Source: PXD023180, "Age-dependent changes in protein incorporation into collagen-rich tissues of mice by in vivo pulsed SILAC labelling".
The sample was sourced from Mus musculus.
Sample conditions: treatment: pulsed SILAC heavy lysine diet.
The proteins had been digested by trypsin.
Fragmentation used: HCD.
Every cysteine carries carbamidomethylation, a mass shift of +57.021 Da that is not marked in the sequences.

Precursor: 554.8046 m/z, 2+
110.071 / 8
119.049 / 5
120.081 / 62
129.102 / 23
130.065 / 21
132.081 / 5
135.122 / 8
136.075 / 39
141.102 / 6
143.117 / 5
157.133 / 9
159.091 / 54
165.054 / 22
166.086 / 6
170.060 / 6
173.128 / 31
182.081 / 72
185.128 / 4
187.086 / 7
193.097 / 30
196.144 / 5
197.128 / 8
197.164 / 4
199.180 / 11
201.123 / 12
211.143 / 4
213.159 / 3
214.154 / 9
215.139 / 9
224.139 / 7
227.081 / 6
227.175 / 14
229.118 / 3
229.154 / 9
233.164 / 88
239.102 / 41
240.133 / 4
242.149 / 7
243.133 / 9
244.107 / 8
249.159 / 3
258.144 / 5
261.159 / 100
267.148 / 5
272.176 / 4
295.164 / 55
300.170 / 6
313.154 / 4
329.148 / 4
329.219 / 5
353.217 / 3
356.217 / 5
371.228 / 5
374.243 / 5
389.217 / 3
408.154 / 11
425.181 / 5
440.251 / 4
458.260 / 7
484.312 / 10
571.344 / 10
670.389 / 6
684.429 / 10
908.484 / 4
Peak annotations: 136.075 (imm Y) | 159.091 (imm W) | 173.128 (a2) | 182.081 (y1) | 201.123 (b2) | 239.102 (y2) | 329.219 (b3) | 353.217 (int. LKE-H2O) | 356.217 (int. ELL) | 371.228 (int. LKE) | 425.181 (y3) | 440.251 (b4-H2O) | 458.260 (b4) | 484.312 (int. LKEL) | 571.344 (b5) | 684.429 (b6) | 908.484 (y7)
Interpretation: SLKELLWGY (confidence 99%)
Chemical formula: C54H81N11O14
Mass error: -1.6 ppm
Intensity explained: 33%
Cleavages seen: 7 of 8
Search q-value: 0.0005
Protein: Platelet glycoprotein 4 (Cd36, Q08857)
Protein positions: 174-182
Organism: Mus musculus
Observed mass: 1107.595 Da